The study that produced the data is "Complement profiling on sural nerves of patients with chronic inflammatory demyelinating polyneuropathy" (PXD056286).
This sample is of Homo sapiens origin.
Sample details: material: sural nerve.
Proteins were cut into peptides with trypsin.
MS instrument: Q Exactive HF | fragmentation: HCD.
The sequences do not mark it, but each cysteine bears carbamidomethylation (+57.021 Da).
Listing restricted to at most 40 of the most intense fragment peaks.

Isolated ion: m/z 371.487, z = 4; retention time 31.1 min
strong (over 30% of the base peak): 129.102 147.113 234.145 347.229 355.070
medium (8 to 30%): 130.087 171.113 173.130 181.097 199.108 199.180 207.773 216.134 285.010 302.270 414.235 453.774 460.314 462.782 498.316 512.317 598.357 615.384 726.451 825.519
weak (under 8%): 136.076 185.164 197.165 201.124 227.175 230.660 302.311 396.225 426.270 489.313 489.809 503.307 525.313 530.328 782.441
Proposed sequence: KLGN(+0.98)LAKPTVIISK
Certainty: 95%
Chemical formula: C68H123N17O19
Intensity explained: 74%
Cleavages seen: 8 of 13
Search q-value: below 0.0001
Protein: Myelin P2 protein (PMP2, P02689)
Species: Homo sapiens
Order not shown by the fragments: K1-N4, L5-A6, P8-T9
Fragment assignments:
234.145  y2
129.102  y1-H2O
347.229  y3
147.113  y1
460.314  y4
414.235  b4
130.087  y1-NH3
598.357  b6
726.451  b7
453.774  b9-H2O 2+
216.134  y2-H2O
171.113  LG internal
462.782  b9 2+
512.317  b10 2+
199.180  II-CO internal
199.108  b4-NH3 2+
173.130  TV-CO internal
230.660  y4 2+
426.270  KPTV internal
503.307  b10-H2O 2+
227.175  II internal
201.124  TV internal
396.225  b4-H2O